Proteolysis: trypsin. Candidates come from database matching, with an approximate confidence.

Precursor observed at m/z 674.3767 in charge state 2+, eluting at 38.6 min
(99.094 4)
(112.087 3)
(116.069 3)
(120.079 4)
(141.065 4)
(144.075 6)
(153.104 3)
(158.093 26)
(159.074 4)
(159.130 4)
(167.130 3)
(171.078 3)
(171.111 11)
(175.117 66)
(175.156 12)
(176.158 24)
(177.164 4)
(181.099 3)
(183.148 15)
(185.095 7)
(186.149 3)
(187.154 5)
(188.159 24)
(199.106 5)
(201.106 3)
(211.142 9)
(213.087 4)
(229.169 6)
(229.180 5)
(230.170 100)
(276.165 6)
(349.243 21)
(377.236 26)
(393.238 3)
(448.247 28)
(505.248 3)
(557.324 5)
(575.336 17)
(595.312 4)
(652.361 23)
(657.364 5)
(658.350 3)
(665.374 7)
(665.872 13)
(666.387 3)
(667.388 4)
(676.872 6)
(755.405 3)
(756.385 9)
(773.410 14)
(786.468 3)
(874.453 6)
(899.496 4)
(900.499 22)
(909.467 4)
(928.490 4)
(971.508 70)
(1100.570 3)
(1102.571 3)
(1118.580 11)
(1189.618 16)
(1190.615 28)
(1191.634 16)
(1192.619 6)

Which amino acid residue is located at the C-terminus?
The residue is arginine (R).

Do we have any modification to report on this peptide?
Yes. Reportable: a TMT 6/10/11-plex tag on the N-terminus.

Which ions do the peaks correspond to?
112.09: imm. R-NH3
120.08: imm. F
158.09: y1-NH3+
171.11: PT-CO internal
175.12: y1+
183.15: PL-CO internal
199.11: PT internal
211.14: PL internal
230.17: whole tag
276.17: y2+
349.24: a1+
377.24: b1+
448.25: y4+
557.32: b3-H2O+
575.34: b3+
658.35: y6-H2O+
665.37: prec-H2O++
755.41: y7-H2O+
756.39: y7-NH3+
773.41: y7+
874.45: y8+
900.50: b6+
971.51: y9+

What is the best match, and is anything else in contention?
(tmt)-FPTPLDATTR 0.99

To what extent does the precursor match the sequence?
Expected m/z 674.3771; deviation -0.6 ppm.

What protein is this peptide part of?
Semialdhyde_dh domain-containing protein (HaLaN_00252, A0A699YRL5, Haematococcus lacustris), residues 278 to 287.

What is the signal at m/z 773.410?
Assignment for m/z 773.410: y7+, i.e. the last 7 residues (PLDATTR), charge 1+.